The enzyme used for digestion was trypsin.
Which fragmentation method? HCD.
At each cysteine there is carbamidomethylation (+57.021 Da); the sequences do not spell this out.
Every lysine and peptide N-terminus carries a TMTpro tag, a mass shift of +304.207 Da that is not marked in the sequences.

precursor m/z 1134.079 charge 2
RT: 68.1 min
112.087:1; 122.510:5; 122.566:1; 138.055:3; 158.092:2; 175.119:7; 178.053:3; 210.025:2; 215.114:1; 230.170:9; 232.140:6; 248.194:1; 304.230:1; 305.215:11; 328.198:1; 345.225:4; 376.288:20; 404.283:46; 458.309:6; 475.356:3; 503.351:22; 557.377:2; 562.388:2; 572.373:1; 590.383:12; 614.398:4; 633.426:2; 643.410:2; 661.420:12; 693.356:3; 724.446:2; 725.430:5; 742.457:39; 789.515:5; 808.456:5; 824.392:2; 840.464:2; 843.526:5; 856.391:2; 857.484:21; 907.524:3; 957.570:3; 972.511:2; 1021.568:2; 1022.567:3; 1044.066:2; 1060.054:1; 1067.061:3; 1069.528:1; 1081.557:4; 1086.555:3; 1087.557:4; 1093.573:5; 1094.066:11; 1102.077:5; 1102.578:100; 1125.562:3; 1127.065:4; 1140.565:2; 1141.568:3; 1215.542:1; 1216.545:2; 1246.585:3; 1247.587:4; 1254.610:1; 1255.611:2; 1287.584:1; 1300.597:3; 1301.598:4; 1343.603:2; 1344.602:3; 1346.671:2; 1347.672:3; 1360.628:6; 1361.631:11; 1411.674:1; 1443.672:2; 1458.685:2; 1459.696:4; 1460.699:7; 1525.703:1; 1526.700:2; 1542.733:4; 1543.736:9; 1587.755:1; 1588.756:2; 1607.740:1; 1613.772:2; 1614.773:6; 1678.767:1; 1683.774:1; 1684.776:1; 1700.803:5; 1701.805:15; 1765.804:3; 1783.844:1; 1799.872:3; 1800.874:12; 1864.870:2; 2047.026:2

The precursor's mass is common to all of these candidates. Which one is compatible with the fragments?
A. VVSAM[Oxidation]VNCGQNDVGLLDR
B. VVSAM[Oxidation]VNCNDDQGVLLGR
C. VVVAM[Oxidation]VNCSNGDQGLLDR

Candidate B.

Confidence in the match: 0.99
Marked peaks: [(112.087, "immonium R-17"), (158.092, "y1-17"), (175.119, "y1"), (215.114, "y2-17"), (232.140, "y2"), (305.215, "whole tag"), (328.198, "y3-17"), (345.225, "y3"), (376.288, "a1"), (404.283, "b1"), (458.309, "y4"), (475.356, "a2"), (503.351, "b2"), (557.377, "y5"), (562.388, "a3"), (572.373, "b3-18"), (590.383, "b3"), (614.398, "y6"), (633.426, "a4"), (643.410, "b4-18"), (661.420, "b4"), (725.430, "y7-17"), (742.457, "y7"), (808.456, "b5"), (840.464, "y8-17"), (843.526, "b6-64"), (857.484, "y8"), (907.524, "b6"), (957.570, "b7-64"), (972.511, "y9"), (1021.568, "b7"), (1069.528, "y10-17"), (1086.555, "y10"), (1087.557, "y10+i"), (1102.077, "precursor-64^2"), (1125.562, "precursor-17^2"), (1246.585, "y11"), (1247.587, "y11+i"), (1343.603, "y12-17"), (1344.602, "y12-17+i"), (1346.671, "b10-64"), (1347.672, "b10-64+i"), (1360.628, "y12"), (1459.696, "y13"), (1460.699, "y13+i"), (1525.703, "b11"), (1526.700, "b11+i"), (1542.733, "y14-64"), (1613.772, "y15-64"), (1700.803, "y16-64"), (1799.872, "y17-64")]